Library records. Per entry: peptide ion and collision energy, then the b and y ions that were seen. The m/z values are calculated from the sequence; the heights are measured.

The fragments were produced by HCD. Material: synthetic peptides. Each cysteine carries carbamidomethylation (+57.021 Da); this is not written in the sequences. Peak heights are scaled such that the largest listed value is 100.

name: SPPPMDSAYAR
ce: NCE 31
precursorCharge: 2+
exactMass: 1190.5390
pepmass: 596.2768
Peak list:
(175.119,2) "y1", (185.092,26) "b2", (282.145,7) "b3", (455.708,18) "y8^2+", (504.234,76) "y9^2+"
(552.761,17) "y10^2+", (567.289,12) "y5", (682.315,7) "y6", (813.356,7) "y7", (910.409,46) "y8"
(1007.461,100) "y9"

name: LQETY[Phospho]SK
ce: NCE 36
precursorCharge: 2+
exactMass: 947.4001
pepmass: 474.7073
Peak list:
(147.113,100) "y1", (234.145,36) "y2", (242.150,22) "b2", (477.174,42) "y3", (578.222,44) "y4"
(707.265,29) "y5"

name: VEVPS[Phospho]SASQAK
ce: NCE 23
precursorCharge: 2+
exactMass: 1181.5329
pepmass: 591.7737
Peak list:
(229.118,65) "b2", (328.187,33) "b3", (425.239,1) "b4", (428.184,33) "y8^2+", (433.241,1) "y4"
(477.718,35) "y9^2+", (591.310,69) "y6", (758.308,2) "y7", (837.339,2) "b8", (855.361,100) "y8"
(954.429,18) "y9"

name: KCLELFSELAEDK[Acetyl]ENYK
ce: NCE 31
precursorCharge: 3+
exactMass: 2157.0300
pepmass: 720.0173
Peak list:
(147.113,23) "y1", (310.176,15) "y2", (424.219,23) "y3", (439.726,5) "b7^2+", (504.247,4) "b8^2+"
(519.741,4) "y8^2+", (531.260,17) "b4", (553.262,16) "y4", (644.344,43) "b5", (723.367,32) "y5"
(791.412,37) "b6", (838.394,57) "y6", (878.444,16) "b7", (967.437,85) "y7", (1007.487,100) "b8"
(1038.474,83) "y8", (1120.571,24) "b9", (1151.558,15) "y9", (1191.608,5) "b10"

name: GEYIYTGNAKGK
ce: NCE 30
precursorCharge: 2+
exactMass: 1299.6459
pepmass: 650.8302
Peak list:
(147.113,4) "y1", (187.071,14) "b2", (204.134,7) "y2", (350.135,61) "b3", (419.725,1) "y8^2+"
(463.219,8) "b4", (517.309,6) "y5", (557.798,2) "y10^2+", (574.331,30) "y6", (626.282,2) "b5"
(675.378,50) "y7", (727.330,1) "b6", (838.442,100) "y8", (951.526,24) "y9", (1114.589,6) "y10"

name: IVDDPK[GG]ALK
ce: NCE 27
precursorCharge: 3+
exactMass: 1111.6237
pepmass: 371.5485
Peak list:
(147.113,36) "y1", (213.160,40) "b2", (260.197,15) "y2", (328.187,9) "b3", (331.234,29) "y3"
(335.716,100) "y5^2+", (393.229,7) "y6^2+", (443.214,16) "b4", (450.743,3) "y7^2+", (500.277,5) "y8^2+"
(573.372,12) "y4", (670.425,53) "y5", (785.452,14) "y6", (853.441,2) "b7", (900.479,16) "y7"

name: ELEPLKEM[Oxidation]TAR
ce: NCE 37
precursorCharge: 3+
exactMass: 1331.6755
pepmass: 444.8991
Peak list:
(175.119,65) "y1", (243.134,25) "b2", (246.156,42) "y2", (347.204,44) "y3", (376.192,94) "y6^2+"
(432.734,60) "y7^2+", (481.260,42) "y8^2+", (494.239,31) "y4", (623.282,100) "y5", (751.377,88) "y6"
(864.461,38) "y7"

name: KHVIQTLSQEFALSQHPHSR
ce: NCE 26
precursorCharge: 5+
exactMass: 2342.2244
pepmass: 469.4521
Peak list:
(175.119,6) "y1", (248.635,2) "y4^2+", (262.151,5) "y2", (266.161,3) "b2", (317.164,7) "y5^2+"
(321.170,5) "y8^3+", (344.849,2) "y9^3+", (354.214,2) "b6^2+", (365.230,4) "b3", (381.194,3) "y6^2+"
(393.872,5) "y10^3+", (399.210,4) "y3", (410.756,10) "b7^2+", (424.710,53) "y7^2+", (454.272,12) "b8^2+"
(478.314,4) "b4", (481.252,70) "y8^2+", (496.263,46) "y4", (516.770,100) "y9^2+", (518.301,22) "b9^2+"
(582.822,57) "b10^2+", (590.305,36) "y10^2+", (606.372,4) "b5", (633.322,15) "y5", (654.826,9) "y11^2+"
(656.356,8) "b11^2+", (691.875,4) "b12^2+", (707.420,4) "b6", (761.380,2) "y6", (762.371,3) "y13^2+"
(820.504,6) "b7", (848.412,6) "y7", (907.536,3) "b8", (1035.595,3) "b9", (1164.637,2) "b10"

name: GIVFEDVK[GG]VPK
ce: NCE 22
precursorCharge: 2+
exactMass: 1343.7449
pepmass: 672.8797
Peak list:
(147.113,7) "y1", (171.113,25) "b2", (244.166,69) "y2", (270.181,47) "b3", (343.234,27) "y3"
(417.250,13) "b4", (538.293,39) "y8^2+", (546.292,8) "b5", (551.301,15) "b9^2+", (585.372,26) "y4"
(587.827,75) "y9^2+", (644.369,5) "y10^2+", (661.319,9) "b6", (684.440,16) "y5", (760.388,18) "b7"
(799.467,41) "y6", (928.510,58) "y7", (1002.525,20) "b8", (1075.578,100) "y8", (1101.594,54) "b9"
(1174.647,19) "y9"

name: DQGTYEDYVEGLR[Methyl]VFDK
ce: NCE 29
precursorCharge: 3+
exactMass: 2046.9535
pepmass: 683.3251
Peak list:
(147.113,8) "y1", (244.093,51) "b2", (262.140,7) "y2", (301.114,11) "b3", (402.162,5) "b4"
(409.208,5) "y3", (424.753,3) "y7^2+", (489.274,4) "y8^2+", (508.277,4) "y4", (538.809,6) "y9^2+"
(620.340,13) "y10^2+", (677.854,23) "y11^2+", (742.375,36) "y12^2+", (791.477,2) "y6", (823.907,46) "y13^2+"
(848.499,14) "y7", (874.430,16) "y14^2+", (902.941,100) "y15^2+", (977.541,18) "y8", (1076.610,9) "y9"
(1239.673,5) "y10", (1354.700,4) "y11", (1483.743,1) "y12"

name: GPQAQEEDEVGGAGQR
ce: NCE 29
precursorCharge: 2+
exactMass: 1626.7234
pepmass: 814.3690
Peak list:
(155.081,10) "b2", (175.119,7) "y1", (283.140,38) "b3", (354.177,48) "b4", (360.199,18) "y3"
(482.236,27) "b5", (488.258,20) "y5", (545.279,82) "y6", (611.278,16) "b6", (644.347,31) "y7"
(773.390,36) "y8", (785.858,22) "y15^2+", (888.417,51) "y9", (1017.460,73) "y10", (1146.502,100) "y11"
(1274.561,77) "y12", (1345.598,78) "y13", (1473.656,10) "y14"

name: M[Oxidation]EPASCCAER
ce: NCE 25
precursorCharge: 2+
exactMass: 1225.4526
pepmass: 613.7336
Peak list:
(175.119,2) "y1", (277.085,42) "b2", (304.162,1) "y2", (374.138,1) "b3", (445.175,2) "b4"
(475.695,93) "y8^2+", (535.229,2) "y4", (695.260,7) "y5", (782.292,13) "y6", (853.329,7) "y7"
(950.382,100) "y8", (1079.424,1) "y9"

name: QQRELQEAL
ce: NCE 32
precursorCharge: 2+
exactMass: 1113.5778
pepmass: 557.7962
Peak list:
(132.102,82) "y1", (203.139,67) "y2", (257.124,6) "b2", (328.180,10) "b5^2+", (332.182,7) "y3"
(392.209,38) "b6^2+", (413.226,7) "b3", (456.730,40) "b7^2+", (460.240,7) "y4", (492.249,12) "b8^2+"
(542.268,21) "b4", (655.352,75) "b5", (783.411,94) "b6", (858.468,17) "y7", (912.453,100) "b7"
(983.490,39) "b8"